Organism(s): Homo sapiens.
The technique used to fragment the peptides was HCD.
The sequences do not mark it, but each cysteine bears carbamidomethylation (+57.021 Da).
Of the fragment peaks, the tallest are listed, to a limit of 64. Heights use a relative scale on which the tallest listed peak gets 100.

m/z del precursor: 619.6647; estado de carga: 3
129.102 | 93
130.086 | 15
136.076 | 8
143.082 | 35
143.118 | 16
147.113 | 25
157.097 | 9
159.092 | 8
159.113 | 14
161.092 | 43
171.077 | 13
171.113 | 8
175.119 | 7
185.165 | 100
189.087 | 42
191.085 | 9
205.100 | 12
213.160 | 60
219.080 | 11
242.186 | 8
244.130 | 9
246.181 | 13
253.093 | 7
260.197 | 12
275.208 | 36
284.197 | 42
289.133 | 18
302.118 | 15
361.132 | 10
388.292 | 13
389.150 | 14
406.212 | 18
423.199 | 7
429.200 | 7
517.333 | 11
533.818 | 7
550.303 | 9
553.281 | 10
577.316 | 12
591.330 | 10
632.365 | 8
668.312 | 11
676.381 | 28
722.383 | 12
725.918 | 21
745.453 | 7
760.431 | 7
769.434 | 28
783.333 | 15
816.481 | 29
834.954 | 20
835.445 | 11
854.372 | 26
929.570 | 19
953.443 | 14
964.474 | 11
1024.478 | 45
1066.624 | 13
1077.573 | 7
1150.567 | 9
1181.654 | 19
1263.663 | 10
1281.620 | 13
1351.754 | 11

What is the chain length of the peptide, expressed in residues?
The peptide has 17 residues.

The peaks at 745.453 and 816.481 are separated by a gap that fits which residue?
Between the peaks lies a gap of 71.028, matching alanine (A), for which the residue mass is 71.037.

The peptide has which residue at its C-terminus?
Lysine (K)

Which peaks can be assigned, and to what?
147.11 y1 +K | 275.21 y2 +K | 388.29 y3 +I | 517.33 y4 +E | 632.37 y5 +D | 745.45 y6 +L | 816.48 y7 +A | 929.57 y8 +L | 1066.62 y9 +H | 533.82 y9++ | 1181.65 y10 +D | 591.33 y10++ | 1351.75 y12 +GI | 676.38 y12++ | 725.92 y13++ +V | 769.43 y14++ +S | 834.95 y15++ +M | 189.09 b2 +ST | 129.10 y1-H2O | 130.09 y1-NH3 | 760.43 y14-H2O++ | 171.08 b2-H2O | 302.12 b3-H2O | 389.15 b4-H2O | 161.09 a2 | 244.13 SVG internal | 423.20 GIDH internal | 429.20 ALDE internal

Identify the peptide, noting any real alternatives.
STMSVGIDHLALDEIKK - near certain, 99%

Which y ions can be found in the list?
y1, y2, y3, y4, y5, y6, y7, y8, y9, y10, y12, y13, y14 and y15.

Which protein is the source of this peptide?
Glyoxylate reductase/hydroxypyruvate reductase (GRHPR, Q9UBQ7), residues 79 to 95.

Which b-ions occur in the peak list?
b2.